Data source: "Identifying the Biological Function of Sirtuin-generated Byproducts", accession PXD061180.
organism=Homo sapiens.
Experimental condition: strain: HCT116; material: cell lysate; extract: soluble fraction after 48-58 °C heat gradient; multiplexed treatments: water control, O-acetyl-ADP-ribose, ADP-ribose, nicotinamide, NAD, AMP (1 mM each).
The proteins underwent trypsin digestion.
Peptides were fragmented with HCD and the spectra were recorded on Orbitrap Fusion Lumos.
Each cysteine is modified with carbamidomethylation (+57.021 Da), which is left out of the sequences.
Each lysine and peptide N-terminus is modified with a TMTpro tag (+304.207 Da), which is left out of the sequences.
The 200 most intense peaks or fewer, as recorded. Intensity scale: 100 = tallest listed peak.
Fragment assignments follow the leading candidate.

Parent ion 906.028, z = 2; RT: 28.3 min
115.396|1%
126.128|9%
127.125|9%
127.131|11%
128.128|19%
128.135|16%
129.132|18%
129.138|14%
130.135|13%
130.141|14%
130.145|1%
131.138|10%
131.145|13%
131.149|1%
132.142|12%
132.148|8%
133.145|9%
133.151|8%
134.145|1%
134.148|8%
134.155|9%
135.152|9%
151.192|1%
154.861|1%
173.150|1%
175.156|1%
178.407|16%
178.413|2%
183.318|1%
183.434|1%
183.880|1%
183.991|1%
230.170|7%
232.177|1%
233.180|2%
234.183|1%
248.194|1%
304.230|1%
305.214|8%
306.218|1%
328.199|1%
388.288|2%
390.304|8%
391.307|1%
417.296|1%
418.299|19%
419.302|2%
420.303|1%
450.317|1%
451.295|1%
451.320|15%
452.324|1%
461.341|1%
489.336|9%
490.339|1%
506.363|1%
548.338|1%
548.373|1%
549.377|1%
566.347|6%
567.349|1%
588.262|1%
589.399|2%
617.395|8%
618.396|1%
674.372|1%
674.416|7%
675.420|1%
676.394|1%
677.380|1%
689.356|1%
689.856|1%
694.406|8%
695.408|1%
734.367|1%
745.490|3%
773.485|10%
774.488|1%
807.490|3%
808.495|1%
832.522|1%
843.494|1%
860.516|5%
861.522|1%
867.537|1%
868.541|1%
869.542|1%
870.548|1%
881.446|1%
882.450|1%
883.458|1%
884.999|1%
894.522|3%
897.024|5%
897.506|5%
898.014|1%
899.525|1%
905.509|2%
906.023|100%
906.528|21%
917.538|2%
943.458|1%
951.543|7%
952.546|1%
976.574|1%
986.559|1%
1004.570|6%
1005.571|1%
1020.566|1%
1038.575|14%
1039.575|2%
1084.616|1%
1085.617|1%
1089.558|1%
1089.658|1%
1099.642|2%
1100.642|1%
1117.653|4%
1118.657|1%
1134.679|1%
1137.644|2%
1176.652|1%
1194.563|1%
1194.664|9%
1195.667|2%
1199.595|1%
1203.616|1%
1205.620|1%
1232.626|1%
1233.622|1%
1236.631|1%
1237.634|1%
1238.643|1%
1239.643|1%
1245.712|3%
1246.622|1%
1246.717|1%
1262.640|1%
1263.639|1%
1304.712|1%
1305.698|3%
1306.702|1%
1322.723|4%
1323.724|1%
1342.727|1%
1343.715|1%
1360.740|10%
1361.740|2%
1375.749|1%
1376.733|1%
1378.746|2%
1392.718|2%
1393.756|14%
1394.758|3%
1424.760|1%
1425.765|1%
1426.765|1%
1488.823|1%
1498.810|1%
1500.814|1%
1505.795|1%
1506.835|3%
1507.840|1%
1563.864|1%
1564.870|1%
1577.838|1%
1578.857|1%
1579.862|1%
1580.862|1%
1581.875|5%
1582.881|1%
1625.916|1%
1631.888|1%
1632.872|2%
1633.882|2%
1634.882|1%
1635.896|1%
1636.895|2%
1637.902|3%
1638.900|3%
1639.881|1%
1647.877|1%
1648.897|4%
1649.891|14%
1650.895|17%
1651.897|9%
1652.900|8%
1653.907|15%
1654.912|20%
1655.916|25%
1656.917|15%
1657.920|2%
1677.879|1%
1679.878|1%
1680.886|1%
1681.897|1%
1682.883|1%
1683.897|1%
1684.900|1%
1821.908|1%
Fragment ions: 451.32 y1, 566.35 y2, 694.41 y3, 807.49 y4, 894.52 y5, 951.54 y6, 1038.58 y7, 1137.64 y8, 1194.66 y9, 1322.72 y10, 1393.76 y11, 418.30 b1, 489.34 b2, 617.40 b3, 674.42 b4, 773.49 b5, 860.52 b6, 917.54 b7, 1004.57 b8, 1117.65 b9, 1245.71 b10, 1360.74 b11, 548.34 y2-H2O, 676.39 y3-H2O, 677.38 y3-NH3, 1020.57 y7-H2O, 1176.65 y9-H2O, 1304.71 y10-H2O, 1305.70 y10-NH3, 1375.75 y11-H2O, 1376.73 y11-NH3, 843.49 b6-NH3, 899.53 b7-H2O, 986.56 b8-H2O, 1099.64 b9-H2O, 1342.73 b11-H2O, 1343.72 b11-NH3, 390.30 a1, 461.34 a2, 589.40 a3, 745.49 a5, 832.52 a6, 976.57 a8, 1089.66 a9, 897.02 precursor-H2O^2+, 305.21 whole tag, 126.13 reporter, 127.13 reporter, 127.13 reporter, 128.13 reporter, 128.14 reporter, 129.13 reporter, 129.14 reporter, 130.14 reporter, 130.14 reporter, 130.15 reporter, 131.14 reporter, 131.15 reporter, 131.15 reporter, 132.14 reporter, 132.15 reporter, 133.15 reporter, 133.15 reporter, 134.15 reporter, 134.15 reporter, 134.16 reporter, 135.15 reporter, 306.22 whole tag iso1, 391.31 a1 iso1, 419.30 b1 iso1, 420.30 b1 iso2, 452.32 y1 iso1, 490.34 b2 iso1, 567.35 y2 iso1, 618.40 b3 iso1, 675.42 b4 iso1, 695.41 y3 iso1, 774.49 b5 iso1, 808.50 y4 iso1, 861.52 b6 iso1, 952.55 y6 iso1, 1005.57 b8 iso1, 1039.58 y7 iso1, 1100.64 b9-H2O iso1, 1118.66 b9 iso1, 1195.67 y9 iso1, 1246.72 b10 iso1, 1306.70 y10-NH3 iso1, 1323.72 y10 iso1, 1361.74 b11 iso1, 1394.76 y11 iso1
Rank 1: IAQGVSGSIQDK - 99%
PTMs: only the fixed ones
Chemical formula: C66[13C]14H137N17[15N]4O25
Theoretical neutral mass: 1810.0446 Da
Explained intensity: 55%
Species: Homo sapiens
Neutral mass: 1810.041 Da
Residues whose order the peaks leave open: none